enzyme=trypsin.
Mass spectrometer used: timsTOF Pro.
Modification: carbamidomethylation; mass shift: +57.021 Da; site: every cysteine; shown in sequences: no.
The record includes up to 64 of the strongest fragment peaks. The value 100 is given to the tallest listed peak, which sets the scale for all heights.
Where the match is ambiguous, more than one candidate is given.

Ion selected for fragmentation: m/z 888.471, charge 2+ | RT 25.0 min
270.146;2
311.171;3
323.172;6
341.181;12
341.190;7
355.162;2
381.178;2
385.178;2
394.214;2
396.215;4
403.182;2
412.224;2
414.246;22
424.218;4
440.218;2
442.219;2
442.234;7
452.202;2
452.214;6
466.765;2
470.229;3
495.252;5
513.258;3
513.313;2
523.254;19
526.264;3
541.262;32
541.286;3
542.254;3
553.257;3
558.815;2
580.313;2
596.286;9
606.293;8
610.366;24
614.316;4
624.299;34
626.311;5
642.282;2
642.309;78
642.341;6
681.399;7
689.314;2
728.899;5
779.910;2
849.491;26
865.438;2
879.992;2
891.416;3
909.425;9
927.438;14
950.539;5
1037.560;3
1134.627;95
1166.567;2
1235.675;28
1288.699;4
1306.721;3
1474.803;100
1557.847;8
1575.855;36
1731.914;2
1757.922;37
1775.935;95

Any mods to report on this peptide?
No reportable modification.

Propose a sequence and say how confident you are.
AETPAATPSTPAAPVPAAR
Est. probability: 99%
Alternative assignments: none

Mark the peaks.
270.15 (internal-TPA), 341.18 (internal-TPAA), 381.18 (b4-H2O), 414.25 (y4), 452.21 (b5-H2O), 466.77 (y10-H2O++), 470.23 (b5), 513.31 (y5), 523.25 (b6-H2O), 541.26 (b6), 558.82 (y12-H2O++), 610.37 (y6), 614.32 (a7), 624.30 (b7-H2O), 642.31 (b7), 681.40 (y7), 728.90 (y16-H2O++), 779.91 (y17-NH3++), 849.49 (y9), 909.43 (b10-H2O), 927.44 (b10), 950.54 (y10), 1037.56 (y11), 1134.63 (y12), 1166.57 (b13), 1235.68 (y13), 1288.70 (y14-H2O), 1306.72 (y14), 1474.80 (y16), 1557.85 (y17-H2O), 1575.86 (y17), 1775.94 (parent)

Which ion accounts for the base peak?
For m/z 1474.803, the assignment is y16: the last 16 residues (PAATPSTPAAPVPAAR), charge 1+.